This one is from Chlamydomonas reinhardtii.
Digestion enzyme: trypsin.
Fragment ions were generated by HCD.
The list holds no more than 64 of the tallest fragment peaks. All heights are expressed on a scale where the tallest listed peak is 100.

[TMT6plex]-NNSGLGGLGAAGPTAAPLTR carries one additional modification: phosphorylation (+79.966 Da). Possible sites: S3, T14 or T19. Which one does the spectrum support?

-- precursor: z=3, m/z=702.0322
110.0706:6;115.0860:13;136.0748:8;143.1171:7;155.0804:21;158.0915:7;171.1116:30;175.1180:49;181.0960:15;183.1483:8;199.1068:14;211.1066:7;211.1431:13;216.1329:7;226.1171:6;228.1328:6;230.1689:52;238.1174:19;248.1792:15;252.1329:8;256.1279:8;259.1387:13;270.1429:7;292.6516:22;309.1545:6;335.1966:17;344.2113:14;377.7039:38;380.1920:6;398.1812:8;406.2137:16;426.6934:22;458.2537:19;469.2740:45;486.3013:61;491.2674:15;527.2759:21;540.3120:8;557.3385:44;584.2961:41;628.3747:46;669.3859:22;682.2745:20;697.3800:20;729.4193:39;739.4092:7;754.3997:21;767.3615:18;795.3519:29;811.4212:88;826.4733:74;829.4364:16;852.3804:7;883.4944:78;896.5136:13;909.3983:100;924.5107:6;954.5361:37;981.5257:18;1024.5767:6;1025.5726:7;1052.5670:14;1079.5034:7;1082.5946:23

The signal assigned to y8 at 826.4733, y9 at 883.4944 and b7 at 909.3983 is compatible with S3 and not with T14. Putting the modification on S3 matches y8 at 826.4733, y9 at 883.4944 and b7 at 909.3983; putting it on T19 does not. [TMT6plex]-NNS[Phospho]GLGGLGAAGPTAAPLTR, with S3 as the site.

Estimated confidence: confident
Assigned peaks:
mz,ion
143.12,internal-GL-CO
155.08,internal-GP
158.09,y1-NH3
171.11,internal-GL
175.12,y1
181.10,internal-PT-H2O
183.15,internal-PL-CO
199.11,internal-PT
211.14,internal-PL
226.12,internal-AGP
228.13,internal-GLG
230.17,whole tag
238.12,internal-GPT-H2O
252.13,internal-PTA-H2O
256.13,internal-GPT
259.14,y2-NH3
270.14,internal-PTA
344.21,b1
458.25,b2
469.27,y4-NH3
486.30,y4
527.28,b3-H3PO4
540.31,y5-NH3
557.34,y5
584.30,b4-H3PO4
628.37,y6
682.27,b4
697.38,b5-H3PO4
729.42,y7
754.40,b6-H3PO4
767.36,a5
795.35,b5
811.42,b7-H3PO4
826.47,y8
852.38,b6
883.49,y9
909.40,b7
924.51,b8-H3PO4
954.54,y10
981.53,b9-H3PO4
1025.57,y11
1052.57,b10-H3PO4
1079.50,b9
1082.59,y12